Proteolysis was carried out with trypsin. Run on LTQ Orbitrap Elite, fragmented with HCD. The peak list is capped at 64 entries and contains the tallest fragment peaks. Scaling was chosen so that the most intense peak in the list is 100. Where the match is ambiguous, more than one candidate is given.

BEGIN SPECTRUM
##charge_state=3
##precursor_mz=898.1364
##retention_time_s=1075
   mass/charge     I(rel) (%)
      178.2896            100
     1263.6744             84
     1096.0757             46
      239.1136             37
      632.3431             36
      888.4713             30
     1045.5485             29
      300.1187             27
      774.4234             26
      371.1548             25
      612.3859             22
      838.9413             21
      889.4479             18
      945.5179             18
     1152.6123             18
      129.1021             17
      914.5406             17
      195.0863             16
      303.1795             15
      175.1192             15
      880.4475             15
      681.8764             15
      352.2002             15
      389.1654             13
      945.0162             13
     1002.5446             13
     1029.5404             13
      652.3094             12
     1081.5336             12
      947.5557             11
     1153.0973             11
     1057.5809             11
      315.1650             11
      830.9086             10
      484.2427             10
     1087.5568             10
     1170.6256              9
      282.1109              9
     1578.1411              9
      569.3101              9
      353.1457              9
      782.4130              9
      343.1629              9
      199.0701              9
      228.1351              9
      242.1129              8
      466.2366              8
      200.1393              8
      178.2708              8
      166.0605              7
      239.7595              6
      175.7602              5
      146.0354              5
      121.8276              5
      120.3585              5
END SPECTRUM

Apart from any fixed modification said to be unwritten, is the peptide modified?
No reportable modification.

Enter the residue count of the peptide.
It contains 26 residues.

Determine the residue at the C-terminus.
Arginine (R).

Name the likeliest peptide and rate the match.
ESTALTSNLVEGQVPHDSSKPLVAGR
ID confidence: 99%

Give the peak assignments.
mz,ion
1263.67,y12
1096.08,y21++
632.34,y12++
888.47,y17++
1045.55,y20++
300.12,b3-H2O
774.42,y15++
371.15,b4-H2O
612.39,y6
838.94,y16++
945.52,y18++ M+1
1152.61,y22++
914.54,y9
303.18,y3
175.12,y1
681.88,y13++
389.17,b4
945.02,y18++
315.17,int SNL
484.24,b5-H2O
1087.56,y21-NH3++
199.07,b2-H2O
228.14,int NL
200.14,int NL-CO

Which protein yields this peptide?
Probable helicase senataxin (Setx, A2AKX3), residues 921 to 946.

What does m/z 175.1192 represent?
m/z 175.1192 is identified as y1, representing the last residue (R), charge 1+.

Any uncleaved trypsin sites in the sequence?
No site was missed.

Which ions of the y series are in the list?
y1, y3, y6, y9, y12, y13, y15, y16, y17, y18, y20, y21 and y22.